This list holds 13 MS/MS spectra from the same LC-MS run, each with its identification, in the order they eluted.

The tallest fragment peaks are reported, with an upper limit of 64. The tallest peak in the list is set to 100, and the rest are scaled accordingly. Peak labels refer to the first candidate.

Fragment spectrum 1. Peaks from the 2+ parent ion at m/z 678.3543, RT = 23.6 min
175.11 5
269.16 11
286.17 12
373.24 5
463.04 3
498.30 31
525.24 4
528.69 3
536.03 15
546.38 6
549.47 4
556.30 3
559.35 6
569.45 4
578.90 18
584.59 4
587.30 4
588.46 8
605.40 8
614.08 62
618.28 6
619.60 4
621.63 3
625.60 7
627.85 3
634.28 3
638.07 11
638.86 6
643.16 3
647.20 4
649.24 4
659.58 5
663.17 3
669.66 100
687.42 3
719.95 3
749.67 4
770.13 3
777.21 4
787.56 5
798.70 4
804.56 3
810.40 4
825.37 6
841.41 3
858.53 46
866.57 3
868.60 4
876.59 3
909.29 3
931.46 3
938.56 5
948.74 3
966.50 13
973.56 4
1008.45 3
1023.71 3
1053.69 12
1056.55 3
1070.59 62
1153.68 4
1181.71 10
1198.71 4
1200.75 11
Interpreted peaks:
mz,ion
669.66,parent-H2O(2+)
614.08,y11(2+)
1070.59,y10
858.53,y8
498.30,b4
536.03,y10(2+)
966.50,b9
286.17,b2
1053.69,b10
269.16,b2-NH3
1181.71,b11
546.38,y5
938.56,a9
787.56,y7
373.24,y3-NH3
175.11,y1
973.56,y9
810.40,b7
1153.68,a11
569.45,b5
Proposed peptide: ERPDALQGVSQR
Estimated probability: 0.99
Monoisotopic mass: 1354.6953 Da

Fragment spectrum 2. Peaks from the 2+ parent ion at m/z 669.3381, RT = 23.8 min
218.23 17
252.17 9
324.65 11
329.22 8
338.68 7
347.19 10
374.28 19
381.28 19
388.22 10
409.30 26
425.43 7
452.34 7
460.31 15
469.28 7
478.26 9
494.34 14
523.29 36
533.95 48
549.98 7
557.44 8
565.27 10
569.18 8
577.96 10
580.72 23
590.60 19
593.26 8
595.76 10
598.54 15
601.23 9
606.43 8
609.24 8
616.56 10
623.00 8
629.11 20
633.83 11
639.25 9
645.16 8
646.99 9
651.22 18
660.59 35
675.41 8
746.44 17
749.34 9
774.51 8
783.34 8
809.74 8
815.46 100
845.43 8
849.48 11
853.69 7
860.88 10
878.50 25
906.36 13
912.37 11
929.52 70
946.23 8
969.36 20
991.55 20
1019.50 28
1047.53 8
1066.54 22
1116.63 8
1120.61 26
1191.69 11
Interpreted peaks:
mz,ion
815.46,y7
929.52,y8
533.95,y9(2+)
523.29,b5
660.59,parent-H2O(2+)
409.30,b4
878.50,b8
1066.54,y9
991.55,b9
381.28,a4
590.60,y10(2+)
460.31,y4
1191.69,b11
633.83,y11(2+)
347.19,y3
749.34,b7
329.22,y3-H2O
Proposed peptide: ASLHNPEEIAEK
Estimated probability: 0.98
Monoisotopic mass: 1336.6623 Da

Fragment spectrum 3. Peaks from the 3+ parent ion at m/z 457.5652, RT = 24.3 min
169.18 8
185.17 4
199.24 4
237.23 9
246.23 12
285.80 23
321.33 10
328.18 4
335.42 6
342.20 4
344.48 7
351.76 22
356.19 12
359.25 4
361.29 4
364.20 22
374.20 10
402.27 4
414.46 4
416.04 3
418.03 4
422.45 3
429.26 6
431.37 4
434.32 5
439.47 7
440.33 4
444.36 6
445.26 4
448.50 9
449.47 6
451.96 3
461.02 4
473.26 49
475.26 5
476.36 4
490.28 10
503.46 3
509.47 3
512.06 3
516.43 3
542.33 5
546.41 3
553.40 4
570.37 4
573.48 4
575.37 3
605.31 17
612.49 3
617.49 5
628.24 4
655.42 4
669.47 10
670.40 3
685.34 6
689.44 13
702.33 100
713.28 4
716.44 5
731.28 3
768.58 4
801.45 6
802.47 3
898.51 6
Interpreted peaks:
mz,ion
702.33,y6
473.26,b4
285.80,b5(2+)
351.76,y6(2+)
605.31,y5
356.19,b3-H2O
246.23,y2
374.20,b3
669.47,b6
490.28,y4
237.23,b2
801.45,y7
898.51,y8
617.49,y11(2+)
361.29,y3
570.37,b5
802.47,y7 M+1
670.40,b6 M+1
Proposed peptide: HVHVPVPDEDAR
Estimated probability: 0.99
Monoisotopic mass: 1369.6739 Da

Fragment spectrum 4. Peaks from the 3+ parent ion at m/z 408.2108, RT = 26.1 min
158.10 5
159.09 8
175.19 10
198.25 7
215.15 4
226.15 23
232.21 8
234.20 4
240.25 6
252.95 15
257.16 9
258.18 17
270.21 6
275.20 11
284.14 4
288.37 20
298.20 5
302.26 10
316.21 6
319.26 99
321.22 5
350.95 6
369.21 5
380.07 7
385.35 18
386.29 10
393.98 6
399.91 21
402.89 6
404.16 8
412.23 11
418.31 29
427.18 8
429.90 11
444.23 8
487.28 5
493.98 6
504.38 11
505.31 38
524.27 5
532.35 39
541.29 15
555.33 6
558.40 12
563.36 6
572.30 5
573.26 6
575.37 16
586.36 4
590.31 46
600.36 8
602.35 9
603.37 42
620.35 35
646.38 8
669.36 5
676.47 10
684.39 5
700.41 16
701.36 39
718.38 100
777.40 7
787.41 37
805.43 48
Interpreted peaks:
mz,ion
718.38,b6
319.26,y3
805.43,b7
603.37,b5
532.35,b4
505.31,y5
787.41,b7-H2O
620.35,y6
418.31,y4
385.35,b3
700.41,b6-H2O
504.38,a4
175.19,y1
602.35,y6-H2O
232.21,y2
555.33,y10(2+)
270.21,b2
158.10,y1-NH3
586.36,b5-NH3
215.15,y2-NH3
Proposed peptide: LRDFADSVSGR
Estimated probability: 0.99
Monoisotopic mass: 1221.6102 Da

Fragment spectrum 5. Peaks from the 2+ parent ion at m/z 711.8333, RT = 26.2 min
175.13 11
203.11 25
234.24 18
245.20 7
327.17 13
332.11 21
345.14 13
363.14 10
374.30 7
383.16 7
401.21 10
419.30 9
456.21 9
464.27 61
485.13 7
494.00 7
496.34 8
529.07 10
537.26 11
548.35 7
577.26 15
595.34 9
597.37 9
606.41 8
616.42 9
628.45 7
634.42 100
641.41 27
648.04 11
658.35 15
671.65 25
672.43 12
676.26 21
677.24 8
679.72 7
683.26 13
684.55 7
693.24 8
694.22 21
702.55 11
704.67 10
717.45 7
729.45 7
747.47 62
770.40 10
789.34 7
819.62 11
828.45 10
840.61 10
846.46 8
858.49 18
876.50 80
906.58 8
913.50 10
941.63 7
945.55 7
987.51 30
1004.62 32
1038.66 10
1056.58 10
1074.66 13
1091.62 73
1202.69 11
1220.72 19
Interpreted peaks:
mz,ion
634.42,y6
876.50,y8
1091.62,y10
747.47,y7
464.27,y4
1004.62,y9
987.51,y9-NH3
203.11,b2
332.11,b3
676.26,b6
1220.72,y11
858.49,y8-H2O
234.24,y2
577.26,y5
658.35,b6-H2O
345.14,y3-H2O
175.13,a2
363.14,y3
828.45,b8-H2O
401.21,b4-H2O
419.30,b4
616.42,y6-H2O
677.24,b6 M+1
846.46,b8
729.45,y7-H2O
494.00,y9-H2O(2+)
374.30,y7(2+)
789.34,b7
Proposed peptide: SDESQELGITESK
Estimated probability: 0.99
Monoisotopic mass: 1421.6522 Da

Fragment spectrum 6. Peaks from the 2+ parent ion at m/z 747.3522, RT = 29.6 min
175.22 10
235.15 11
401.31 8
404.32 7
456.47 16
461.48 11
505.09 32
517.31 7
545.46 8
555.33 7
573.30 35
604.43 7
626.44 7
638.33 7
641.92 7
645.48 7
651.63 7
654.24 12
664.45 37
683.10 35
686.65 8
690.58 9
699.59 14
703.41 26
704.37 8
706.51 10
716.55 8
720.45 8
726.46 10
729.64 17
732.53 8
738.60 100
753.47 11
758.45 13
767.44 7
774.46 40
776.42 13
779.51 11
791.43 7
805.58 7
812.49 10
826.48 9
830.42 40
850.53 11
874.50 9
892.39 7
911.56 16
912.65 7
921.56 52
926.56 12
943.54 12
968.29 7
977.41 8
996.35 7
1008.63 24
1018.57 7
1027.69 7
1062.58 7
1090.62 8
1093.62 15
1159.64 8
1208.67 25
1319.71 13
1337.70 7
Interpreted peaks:
mz,ion
738.60,parent-H2O(2+)
921.56,y9
830.42,b8
664.45,y6
573.30,b5
683.10,y13(2+)
1208.67,y12
1093.62,y11
1319.71,b13
943.54,b9
926.56,b9-NH3
461.48,y9(2+)
779.51,y7
850.53,y8
175.22,y1
812.49,b8-H2O
401.31,b3
1159.64,b11-H2O
1090.62,b10
545.46,a5
555.33,b5-H2O
1062.58,a10
1018.57,y10-H2O
626.44,b6-H2O
404.32,y4
Proposed peptide: ERDGDAADLFSAAR
Estimated probability: 0.99
Monoisotopic mass: 1492.6906 Da

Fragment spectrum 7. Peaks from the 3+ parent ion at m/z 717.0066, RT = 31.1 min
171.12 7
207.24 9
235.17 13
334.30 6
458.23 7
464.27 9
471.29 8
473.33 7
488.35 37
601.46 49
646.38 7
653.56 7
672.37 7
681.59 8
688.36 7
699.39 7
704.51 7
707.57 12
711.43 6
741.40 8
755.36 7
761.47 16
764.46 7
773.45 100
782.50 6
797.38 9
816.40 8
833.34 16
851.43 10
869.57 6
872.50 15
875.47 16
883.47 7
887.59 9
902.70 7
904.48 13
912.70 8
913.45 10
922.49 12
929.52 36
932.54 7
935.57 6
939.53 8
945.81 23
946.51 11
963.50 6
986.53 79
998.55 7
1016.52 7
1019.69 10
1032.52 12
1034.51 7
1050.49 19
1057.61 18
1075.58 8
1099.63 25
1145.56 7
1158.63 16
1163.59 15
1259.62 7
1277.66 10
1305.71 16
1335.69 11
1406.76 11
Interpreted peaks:
mz,ion
773.45,y7
986.53,y10
601.46,y5
488.35,y4
929.52,y9
1099.63,y11
1050.49,b10
833.34,b8-H2O
1163.59,b11
872.50,y8
235.17,b2
904.48,b9-H2O
922.49,b9
1032.52,b10-H2O
851.43,b8
1277.66,b13
207.24,a2
471.29,y4-NH3
1145.56,b11-H2O
764.46,b7
1259.62,b13-H2O
755.36,y7-H2O
699.39,y6-NH3
334.30,b3
Proposed peptide: AYVEEDGSAQLGGVGDLPSER
Estimated probability: 0.99
Monoisotopic mass: 2147.9971 Da

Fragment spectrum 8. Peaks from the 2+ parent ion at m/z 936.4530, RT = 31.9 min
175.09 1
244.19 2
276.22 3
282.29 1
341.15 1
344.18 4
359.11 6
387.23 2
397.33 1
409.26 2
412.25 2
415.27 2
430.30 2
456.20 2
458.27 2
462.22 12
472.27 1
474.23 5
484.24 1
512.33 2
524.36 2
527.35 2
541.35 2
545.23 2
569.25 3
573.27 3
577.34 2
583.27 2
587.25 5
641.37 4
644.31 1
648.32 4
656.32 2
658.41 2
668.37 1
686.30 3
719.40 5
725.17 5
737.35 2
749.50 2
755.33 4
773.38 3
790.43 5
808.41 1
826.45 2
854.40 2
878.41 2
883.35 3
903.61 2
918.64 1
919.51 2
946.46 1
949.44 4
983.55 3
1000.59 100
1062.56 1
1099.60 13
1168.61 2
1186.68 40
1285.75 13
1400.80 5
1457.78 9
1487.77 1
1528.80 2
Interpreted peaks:
mz,ion
1000.59,y10
1186.68,y12
1285.75,y13
1099.60,y11
462.22,y4
1457.78,y15
587.25,b6
719.40,y7
790.43,y8
1400.80,y14
344.18,b3
755.33,b8-H2O
648.32,y6
569.25,b6-H2O
983.55,y10-NH3
686.30,b7
276.22,y2
577.34,y5
Proposed peptide: LDDAGDVSVPLAAADGETR
Estimated probability: 0.99
Monoisotopic mass: 1870.8908 Da

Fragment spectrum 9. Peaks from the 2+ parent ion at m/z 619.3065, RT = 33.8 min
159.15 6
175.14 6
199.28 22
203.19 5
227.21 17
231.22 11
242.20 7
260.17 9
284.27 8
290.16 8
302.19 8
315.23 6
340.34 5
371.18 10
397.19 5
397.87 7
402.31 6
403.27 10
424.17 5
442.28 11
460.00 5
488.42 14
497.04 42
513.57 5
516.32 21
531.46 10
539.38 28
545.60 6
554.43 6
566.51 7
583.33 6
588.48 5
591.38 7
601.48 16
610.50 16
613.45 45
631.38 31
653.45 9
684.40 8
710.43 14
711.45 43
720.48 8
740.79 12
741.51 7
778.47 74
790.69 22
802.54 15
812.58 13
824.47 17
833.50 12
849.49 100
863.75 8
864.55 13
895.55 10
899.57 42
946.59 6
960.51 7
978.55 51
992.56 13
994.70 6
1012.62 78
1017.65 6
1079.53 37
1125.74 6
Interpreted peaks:
mz,ion
849.49,y7
778.47,y6
978.55,y8
1079.53,y9
631.38,y5
516.32,y4
610.50,parent-H2O(2+)
442.28,b5-H2O
371.18,b4-H2O
531.46,y9-H2O(2+)
403.27,y3
260.17,b3
290.16,y2
960.51,y8-H2O
242.20,b3-H2O
159.15,b2
175.14,y1
Proposed peptide: SATEAFDLIDR
Estimated probability: 0.99
Monoisotopic mass: 1236.5986 Da

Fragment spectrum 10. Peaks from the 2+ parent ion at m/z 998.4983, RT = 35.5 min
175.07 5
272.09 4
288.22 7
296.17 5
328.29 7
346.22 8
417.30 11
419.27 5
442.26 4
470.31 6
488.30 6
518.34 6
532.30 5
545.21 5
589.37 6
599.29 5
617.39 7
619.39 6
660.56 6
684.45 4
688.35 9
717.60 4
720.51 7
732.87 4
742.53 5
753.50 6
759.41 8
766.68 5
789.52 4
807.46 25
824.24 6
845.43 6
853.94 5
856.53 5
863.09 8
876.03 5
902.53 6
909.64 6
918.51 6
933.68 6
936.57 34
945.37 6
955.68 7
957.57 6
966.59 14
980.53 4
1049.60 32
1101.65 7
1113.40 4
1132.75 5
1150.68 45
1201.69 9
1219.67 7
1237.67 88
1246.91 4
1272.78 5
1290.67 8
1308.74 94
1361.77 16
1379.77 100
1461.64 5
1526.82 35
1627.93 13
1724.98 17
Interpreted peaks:
mz,ion
1379.77,y13
1308.74,y12
1237.67,y11
1150.68,y10
1526.82,y14
936.57,y8
1049.60,y9
807.46,y7
1724.98,y16
1361.77,y13-H2O
1627.93,y15
417.30,y3
688.35,b7
1290.67,y12-H2O
863.09,y16(2+)
759.41,b8
617.39,b6
1219.67,y11-H2O
288.22,y2
720.51,y6
470.31,b5
589.37,a6
619.39,y5
518.34,y4
918.51,y8-H2O
853.94,y16-H2O(2+)
1132.75,y10-H2O
599.29,b6-H2O
175.07,y1
442.26,a5
789.52,y7-H2O
272.09,b3
Proposed peptide: GVDPTFAASTLESTTTEIR
Estimated probability: 0.99
Monoisotopic mass: 1994.9797 Da

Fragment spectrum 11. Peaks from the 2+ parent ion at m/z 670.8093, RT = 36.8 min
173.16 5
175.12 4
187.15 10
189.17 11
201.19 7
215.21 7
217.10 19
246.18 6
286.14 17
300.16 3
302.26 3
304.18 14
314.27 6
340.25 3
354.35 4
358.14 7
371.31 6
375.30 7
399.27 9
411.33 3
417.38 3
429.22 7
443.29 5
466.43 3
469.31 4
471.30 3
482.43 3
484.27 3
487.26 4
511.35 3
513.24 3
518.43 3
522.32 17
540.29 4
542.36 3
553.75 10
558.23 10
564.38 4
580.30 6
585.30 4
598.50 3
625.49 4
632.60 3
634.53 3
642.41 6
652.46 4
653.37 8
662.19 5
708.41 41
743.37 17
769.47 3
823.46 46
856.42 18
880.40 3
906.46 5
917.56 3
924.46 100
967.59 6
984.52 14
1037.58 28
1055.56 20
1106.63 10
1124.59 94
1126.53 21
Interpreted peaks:
mz,ion
924.46,y7
1124.59,y9
823.46,y6
708.41,y5
1037.58,y8
217.10,b2
286.14,b3-H2O
522.32,y4
304.18,b3
189.17,a2
553.75,y9-H2O(2+)
1106.63,y9-H2O
399.27,b4-H2O
358.14,y3-NH3
375.30,y3
246.18,y2
906.46,y7-H2O
175.12,y1
417.38,b4
518.43,b5
Proposed peptide: SESLTDWFEAR
Estimated probability: 0.99
Monoisotopic mass: 1339.6044 Da

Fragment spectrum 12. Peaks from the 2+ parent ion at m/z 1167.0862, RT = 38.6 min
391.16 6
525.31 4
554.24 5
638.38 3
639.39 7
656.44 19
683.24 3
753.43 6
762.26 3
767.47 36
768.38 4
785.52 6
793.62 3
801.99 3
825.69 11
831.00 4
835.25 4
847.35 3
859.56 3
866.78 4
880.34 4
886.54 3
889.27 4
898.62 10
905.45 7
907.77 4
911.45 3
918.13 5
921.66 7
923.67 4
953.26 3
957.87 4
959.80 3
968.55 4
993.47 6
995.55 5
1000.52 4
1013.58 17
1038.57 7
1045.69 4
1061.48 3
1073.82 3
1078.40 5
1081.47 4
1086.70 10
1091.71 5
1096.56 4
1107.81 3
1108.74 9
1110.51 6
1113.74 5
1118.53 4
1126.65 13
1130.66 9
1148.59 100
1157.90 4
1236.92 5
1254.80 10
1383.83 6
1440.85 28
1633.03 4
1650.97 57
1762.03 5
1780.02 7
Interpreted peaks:
mz,ion
1650.97,y15
767.47,y7-H2O
1440.85,y13
656.44,y6
1013.58,y9
1126.65,y10
898.62,y8
1254.80,y11
1108.74,y10-H2O
1780.02,y16
639.39,y6-NH3
785.52,y7
1383.83,y12
391.16,b3
995.55,y9-H2O
1762.03,y16-H2O
554.24,b4
768.38,y7-H2O M+1
1633.03,y15-H2O
638.38,y6-H2O
683.24,b5
1061.48,b9-H2O
Proposed peptide: FDQYEPIGEQIDLEPALISR
Estimated probability: 0.99
Monoisotopic mass: 2332.1587 Da

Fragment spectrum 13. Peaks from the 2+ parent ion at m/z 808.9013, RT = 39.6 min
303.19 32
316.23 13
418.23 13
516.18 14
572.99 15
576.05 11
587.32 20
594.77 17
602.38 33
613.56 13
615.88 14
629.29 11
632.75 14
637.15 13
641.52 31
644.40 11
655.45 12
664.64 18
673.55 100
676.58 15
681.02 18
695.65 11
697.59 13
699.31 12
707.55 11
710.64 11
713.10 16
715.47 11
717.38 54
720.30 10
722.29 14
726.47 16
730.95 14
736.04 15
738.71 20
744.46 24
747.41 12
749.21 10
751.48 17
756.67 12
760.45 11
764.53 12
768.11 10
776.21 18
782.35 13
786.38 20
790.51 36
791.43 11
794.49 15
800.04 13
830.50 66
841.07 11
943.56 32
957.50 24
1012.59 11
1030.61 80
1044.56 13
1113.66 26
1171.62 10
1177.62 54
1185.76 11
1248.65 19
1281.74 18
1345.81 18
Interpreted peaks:
mz,ion
673.55,y12(2+)
1030.61,y9
830.50,y7
717.38,y6
1177.62,y10
602.38,y5
303.19,y2
943.56,y8
587.32,b6
1248.65,y11
1345.81,y12
730.95,y13(2+)
418.23,y3
800.04,parent-H2O(2+)
1012.59,y9-H2O
1171.62,a12
Proposed peptide: GVDPAM[Oxidation]SLLDAIDQR
Estimated probability: 0.99
Monoisotopic mass: 1615.7876 Da

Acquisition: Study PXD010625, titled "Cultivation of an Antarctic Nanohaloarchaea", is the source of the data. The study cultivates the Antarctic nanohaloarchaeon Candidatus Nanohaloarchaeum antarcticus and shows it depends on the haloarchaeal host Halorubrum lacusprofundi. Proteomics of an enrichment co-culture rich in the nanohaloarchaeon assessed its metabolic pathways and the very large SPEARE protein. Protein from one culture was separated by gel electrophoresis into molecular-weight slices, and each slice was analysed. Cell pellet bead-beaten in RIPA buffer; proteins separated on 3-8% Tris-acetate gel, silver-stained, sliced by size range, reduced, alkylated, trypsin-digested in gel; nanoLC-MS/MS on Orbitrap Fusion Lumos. The sample: run type: fraction series; organism: Candidatus Nanohaloarchaeum antarcticus with Halorubrum lacusprofundi (enrichment co-culture); material: cells (whole cell protein extract); extract: SDS-PAGE gel slice, in-gel trypsin digest; fraction: gel slice 95-175 kDa. Peptides were produced with trypsin as the protease. What were the spectra measured on? Orbitrap Fusion Lumos. MS2 resolution: low (0.5 m/z tolerance).